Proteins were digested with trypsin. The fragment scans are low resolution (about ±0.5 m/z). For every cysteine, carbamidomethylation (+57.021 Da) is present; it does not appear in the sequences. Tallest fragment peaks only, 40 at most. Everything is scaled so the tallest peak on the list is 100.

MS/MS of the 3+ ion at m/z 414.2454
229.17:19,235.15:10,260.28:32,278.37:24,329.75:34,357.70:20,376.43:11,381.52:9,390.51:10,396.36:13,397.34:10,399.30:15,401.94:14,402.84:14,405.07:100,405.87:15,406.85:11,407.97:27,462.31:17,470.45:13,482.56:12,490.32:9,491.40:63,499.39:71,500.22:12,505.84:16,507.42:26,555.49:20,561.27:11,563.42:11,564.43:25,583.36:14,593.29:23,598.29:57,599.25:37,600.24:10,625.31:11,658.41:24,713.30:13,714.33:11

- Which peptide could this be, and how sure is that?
  LNNKLPVSDIK (99%)

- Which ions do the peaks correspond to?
  260.28 is y2 | 462.31 is y4 | 561.27 is y5 | 658.41 is y6 | 329.75 is y6^2 | 507.42 is y9^2 | 564.43 is y10^2 | 470.45 is b4 | 583.36 is b5 | 390.51 is b7^2 | 491.40 is b9^2

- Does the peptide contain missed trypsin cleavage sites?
  missed=1; after K4.